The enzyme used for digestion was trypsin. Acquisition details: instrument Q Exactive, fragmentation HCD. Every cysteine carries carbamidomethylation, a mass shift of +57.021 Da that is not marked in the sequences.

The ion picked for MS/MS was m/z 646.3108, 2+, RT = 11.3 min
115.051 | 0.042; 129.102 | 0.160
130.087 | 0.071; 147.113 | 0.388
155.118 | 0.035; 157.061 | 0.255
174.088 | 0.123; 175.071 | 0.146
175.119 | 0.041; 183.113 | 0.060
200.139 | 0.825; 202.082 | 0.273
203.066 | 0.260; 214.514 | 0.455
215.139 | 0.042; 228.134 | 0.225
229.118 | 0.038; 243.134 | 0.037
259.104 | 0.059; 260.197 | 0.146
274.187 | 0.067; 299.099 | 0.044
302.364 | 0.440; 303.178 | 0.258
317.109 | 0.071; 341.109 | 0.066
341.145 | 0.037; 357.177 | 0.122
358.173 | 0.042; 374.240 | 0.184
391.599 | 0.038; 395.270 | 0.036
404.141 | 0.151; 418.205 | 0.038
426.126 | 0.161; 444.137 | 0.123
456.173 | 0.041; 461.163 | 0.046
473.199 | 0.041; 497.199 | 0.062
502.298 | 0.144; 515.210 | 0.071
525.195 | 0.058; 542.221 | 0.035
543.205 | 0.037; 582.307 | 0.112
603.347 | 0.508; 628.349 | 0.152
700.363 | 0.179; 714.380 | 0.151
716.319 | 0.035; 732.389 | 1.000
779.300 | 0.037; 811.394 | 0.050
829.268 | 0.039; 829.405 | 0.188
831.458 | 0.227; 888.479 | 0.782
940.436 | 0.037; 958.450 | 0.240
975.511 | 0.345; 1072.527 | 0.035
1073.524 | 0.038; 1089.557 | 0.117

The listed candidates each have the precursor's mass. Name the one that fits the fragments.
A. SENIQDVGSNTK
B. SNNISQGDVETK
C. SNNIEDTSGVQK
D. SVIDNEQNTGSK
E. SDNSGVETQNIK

Choose E, SDNSGVETQNIK.

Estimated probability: 0.99
Matched peaks:
y1: 147.11
y2: 260.20
y3: 374.24
y4: 502.30
y5: 603.35
y6: 732.39
y7: 831.46
y8: 888.48
y9: 975.51
y10: 1089.56
b2: 203.07
b3: 317.11
b4: 404.14
b5: 461.16
y1-H2O: 129.10
y1-NH3: 130.09
y6-H2O: 714.38
y10-NH3: 1072.53
b3-H2O: 299.10
b5-NH3: 444.14
b6-H2O: 542.22
b6-NH3: 543.21
a2: 175.07
internal-NS-CO: 174.09
internal-NI-CO: 200.14
internal-NS: 202.08
internal-NI: 228.13
internal-VE: 229.12
internal-NSG: 259.10
internal-NSGV: 358.17
internal-ETQN: 473.20
y10-NH3 iso1: 1073.52